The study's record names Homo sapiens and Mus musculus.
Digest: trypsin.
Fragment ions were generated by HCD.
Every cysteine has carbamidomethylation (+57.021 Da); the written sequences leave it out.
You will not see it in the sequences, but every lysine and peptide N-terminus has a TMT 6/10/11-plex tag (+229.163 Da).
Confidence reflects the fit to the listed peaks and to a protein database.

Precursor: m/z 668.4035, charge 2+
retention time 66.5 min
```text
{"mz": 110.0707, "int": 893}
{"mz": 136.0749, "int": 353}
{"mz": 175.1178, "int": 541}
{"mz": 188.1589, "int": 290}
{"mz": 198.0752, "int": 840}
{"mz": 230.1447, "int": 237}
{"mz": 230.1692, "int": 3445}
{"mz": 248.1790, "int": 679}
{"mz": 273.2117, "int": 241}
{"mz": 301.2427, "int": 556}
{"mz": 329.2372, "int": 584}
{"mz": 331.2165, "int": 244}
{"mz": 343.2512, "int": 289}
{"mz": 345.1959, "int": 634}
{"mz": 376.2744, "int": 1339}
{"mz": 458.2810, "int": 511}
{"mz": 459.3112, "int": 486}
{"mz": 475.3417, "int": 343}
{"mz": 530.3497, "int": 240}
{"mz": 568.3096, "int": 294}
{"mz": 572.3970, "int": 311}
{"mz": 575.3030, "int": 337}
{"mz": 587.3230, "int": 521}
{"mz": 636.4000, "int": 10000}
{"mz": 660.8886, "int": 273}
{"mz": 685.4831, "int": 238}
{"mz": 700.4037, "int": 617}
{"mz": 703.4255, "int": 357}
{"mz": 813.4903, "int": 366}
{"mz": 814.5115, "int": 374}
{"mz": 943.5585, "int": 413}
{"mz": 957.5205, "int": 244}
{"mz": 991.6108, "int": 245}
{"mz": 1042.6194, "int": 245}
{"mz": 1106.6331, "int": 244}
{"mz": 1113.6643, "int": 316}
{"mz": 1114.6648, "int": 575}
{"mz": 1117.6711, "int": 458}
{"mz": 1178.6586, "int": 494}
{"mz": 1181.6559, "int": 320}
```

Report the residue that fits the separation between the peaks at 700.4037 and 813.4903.
Here the gap is 113.0866, a match for leucine or isoleucine (L/I) with its residue mass of 113.0841.

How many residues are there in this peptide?
Peptide length = 7 residues.

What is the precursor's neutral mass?
Result 1334.792 Da; calc: (m/z − 1.00728) × 2.

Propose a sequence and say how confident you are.
VEELLM(ox)K (confidence 0.95)

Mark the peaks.
230.1692 → tag ion
301.2427 → a1
329.2372 → b1
376.2744 → y1
458.2810 → b2
459.3112 → y2-CH4SO
572.3970 → y3-CH4SO
587.3230 → b3
636.4000 → y3
685.4831 → y4-CH4SO
700.4037 → b4
813.4903 → b5
943.5585 → y6-CH4SO

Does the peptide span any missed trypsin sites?
No site was missed.

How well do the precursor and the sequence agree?
Computed m/z 668.4015, giving +2.9 ppm error.

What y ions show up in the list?
y1 and y3.